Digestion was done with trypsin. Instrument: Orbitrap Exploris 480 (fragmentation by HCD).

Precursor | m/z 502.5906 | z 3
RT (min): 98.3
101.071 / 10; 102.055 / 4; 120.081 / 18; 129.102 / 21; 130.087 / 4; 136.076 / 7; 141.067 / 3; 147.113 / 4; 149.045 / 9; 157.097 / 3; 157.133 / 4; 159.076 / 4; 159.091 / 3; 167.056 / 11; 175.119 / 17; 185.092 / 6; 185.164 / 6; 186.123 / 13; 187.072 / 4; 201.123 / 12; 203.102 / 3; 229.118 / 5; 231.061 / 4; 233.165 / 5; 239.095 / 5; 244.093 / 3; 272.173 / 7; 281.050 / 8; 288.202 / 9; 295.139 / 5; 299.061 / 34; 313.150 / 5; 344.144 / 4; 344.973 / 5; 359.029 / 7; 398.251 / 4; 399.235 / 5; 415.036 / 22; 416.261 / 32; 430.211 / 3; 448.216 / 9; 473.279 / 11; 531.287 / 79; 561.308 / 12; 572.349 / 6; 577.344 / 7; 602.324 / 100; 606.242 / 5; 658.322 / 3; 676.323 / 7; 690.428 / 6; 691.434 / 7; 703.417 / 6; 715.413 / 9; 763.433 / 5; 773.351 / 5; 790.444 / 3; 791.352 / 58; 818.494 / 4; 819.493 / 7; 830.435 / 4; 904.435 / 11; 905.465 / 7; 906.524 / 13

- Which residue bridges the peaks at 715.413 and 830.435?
  The gap comes to 115.022. The residue that fits is aspartate (D), residue mass 115.027.

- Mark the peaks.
  y1 +R at 175.119, y2 +L at 288.202, y3 +Q at 416.261, y4 +D at 531.287, y5 +A at 602.324, y6 +L at 715.413, y7 +D at 830.435, b2 +GK at 186.123, b4 +FD at 448.216, b5 +L at 561.308, b6 +D at 676.323, b7 +D at 791.352, b8 +L at 904.435, y3-H2O at 398.251, y3-NH3 at 399.235, b4-H2O at 430.211, b6-H2O at 658.322, b7-H2O at 773.351, int AD-CO at 159.076, int AD at 187.072, int DL-CO at 201.123, int DL at 229.118, int DD at 231.061, int DQ at 244.093, int DLD at 344.144, Q immonium at 101.071, F immonium at 120.081

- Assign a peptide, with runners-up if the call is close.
  1) GKFDLDDLADQLR | near certain, 99%

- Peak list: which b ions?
  b2, b4, b5, b6, b7 and b8.

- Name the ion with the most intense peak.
  The ion at m/z 602.324 is y5, corresponding to the last 5 residues (ADQLR), charge 1+.